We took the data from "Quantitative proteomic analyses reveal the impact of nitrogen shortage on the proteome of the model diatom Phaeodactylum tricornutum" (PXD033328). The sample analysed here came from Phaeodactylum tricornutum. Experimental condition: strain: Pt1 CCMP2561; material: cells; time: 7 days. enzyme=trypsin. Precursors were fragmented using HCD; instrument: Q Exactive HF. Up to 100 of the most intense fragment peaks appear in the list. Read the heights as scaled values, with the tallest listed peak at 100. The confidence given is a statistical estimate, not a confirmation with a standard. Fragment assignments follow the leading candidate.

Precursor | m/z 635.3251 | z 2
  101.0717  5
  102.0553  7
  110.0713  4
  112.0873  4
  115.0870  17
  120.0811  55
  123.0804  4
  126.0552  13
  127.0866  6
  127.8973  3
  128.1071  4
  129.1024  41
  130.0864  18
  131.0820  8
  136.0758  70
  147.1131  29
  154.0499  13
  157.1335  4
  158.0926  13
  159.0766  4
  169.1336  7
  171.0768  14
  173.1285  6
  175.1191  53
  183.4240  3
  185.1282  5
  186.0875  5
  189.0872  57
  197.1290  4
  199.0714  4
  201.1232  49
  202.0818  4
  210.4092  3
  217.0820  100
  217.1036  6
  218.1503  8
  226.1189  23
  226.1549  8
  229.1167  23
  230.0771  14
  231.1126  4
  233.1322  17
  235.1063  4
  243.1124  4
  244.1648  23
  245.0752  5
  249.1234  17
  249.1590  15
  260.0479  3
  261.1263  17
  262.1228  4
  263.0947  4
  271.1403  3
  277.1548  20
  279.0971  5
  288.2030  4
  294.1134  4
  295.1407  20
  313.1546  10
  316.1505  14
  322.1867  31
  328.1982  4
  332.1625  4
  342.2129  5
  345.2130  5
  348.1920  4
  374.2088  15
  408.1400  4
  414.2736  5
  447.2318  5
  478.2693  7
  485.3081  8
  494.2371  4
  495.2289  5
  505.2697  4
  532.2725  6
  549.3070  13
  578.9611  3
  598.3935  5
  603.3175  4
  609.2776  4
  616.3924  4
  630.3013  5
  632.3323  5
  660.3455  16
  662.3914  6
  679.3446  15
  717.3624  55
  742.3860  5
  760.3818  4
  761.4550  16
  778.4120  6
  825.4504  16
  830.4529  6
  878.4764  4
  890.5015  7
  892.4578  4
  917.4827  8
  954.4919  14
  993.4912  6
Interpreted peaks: y1 = 147.1131 | y2 = 218.1503 | y4 = 478.2693 | y5 = 549.3070 | y6 = 662.3914 | y7 = 825.4504 | y8 = 954.4919 | b2 = 217.0820 | b3 = 316.1505 | y1-H2O = 129.1024 | y1-NH3 = 130.0864 | y2-NH3 = 201.1232 | y4-CH4SO = 414.2736 | y5-CH4SO = 485.3081 | y6-CH4SO = 598.3935 | y7-CH4SO = 761.4550 | y8-CH4SO = 890.5015 | b2-H2O = 199.0714 | a2 = 189.0872 | LAM[+15.9949] internal = 332.1625 | YLA internal = 348.1920 | YLAM[+15.9949] internal = 495.2289 | VEYL internal = 505.2697 | immonium E = 102.0553 | immonium Y = 136.0758
Interpretation: SEVEYLAM[+15.9949]LAK 0.99
PTMs: oxidation on M8 | Elemental formula: C56H92N12O19S | Explained intensity: 41% | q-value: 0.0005 | Order taken from the database: S1-E2, M8-L9